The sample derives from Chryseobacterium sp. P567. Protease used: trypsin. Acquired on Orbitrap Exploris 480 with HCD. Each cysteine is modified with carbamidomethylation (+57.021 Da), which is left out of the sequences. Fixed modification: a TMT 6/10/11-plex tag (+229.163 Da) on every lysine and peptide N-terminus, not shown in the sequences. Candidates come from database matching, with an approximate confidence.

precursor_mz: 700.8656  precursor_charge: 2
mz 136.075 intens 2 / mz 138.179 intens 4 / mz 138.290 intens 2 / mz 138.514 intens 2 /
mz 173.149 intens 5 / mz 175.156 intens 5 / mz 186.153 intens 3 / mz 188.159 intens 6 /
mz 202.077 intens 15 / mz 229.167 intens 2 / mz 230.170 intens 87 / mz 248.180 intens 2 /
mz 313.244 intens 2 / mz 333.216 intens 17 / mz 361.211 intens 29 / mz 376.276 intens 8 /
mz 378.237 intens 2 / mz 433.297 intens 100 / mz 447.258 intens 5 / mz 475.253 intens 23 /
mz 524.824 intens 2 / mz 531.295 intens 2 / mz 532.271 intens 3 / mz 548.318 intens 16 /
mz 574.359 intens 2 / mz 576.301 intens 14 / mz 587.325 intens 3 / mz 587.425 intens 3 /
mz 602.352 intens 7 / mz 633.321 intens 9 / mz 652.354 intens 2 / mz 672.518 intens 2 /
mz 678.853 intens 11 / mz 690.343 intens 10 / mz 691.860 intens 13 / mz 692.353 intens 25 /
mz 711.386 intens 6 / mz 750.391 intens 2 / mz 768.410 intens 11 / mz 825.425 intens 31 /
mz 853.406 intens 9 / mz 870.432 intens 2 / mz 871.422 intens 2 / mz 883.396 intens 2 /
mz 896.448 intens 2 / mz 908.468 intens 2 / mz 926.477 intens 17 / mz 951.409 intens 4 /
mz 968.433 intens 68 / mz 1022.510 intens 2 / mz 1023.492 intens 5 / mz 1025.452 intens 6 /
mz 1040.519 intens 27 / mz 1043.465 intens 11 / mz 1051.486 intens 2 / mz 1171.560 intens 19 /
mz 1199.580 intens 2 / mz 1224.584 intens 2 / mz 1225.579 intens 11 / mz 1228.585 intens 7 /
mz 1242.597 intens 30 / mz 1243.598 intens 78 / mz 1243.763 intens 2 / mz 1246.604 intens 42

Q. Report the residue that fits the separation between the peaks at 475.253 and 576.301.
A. The spacing of 101.048 matches threonine (T), whose residue mass is 101.048.

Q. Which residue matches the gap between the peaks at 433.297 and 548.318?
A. Difference 115.021, in line with aspartate (D) (residue mass 115.027).

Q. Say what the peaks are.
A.
376.276	y1
433.297	y2
548.318	y3
711.386	y4
768.410	y5
825.425	y6
926.477	y7
1040.519	y8
361.211	b1
475.253	b2
576.301	b3
633.321	b4
690.343	b5
853.406	b6
968.433	b7
1025.452	b8
531.295	y3-NH3
750.391	y5-H2O
908.468	y7-H2O
1022.510	y8-H2O
1023.492	y8-NH3
951.409	b7-NH3
333.216	a1
447.258	a2
691.860	prec-H2O 2+
692.353	prec-NH3 2+
136.075	imm Y
230.170	cleaved tag

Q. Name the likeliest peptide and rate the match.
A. MNTGGYDGK (confident)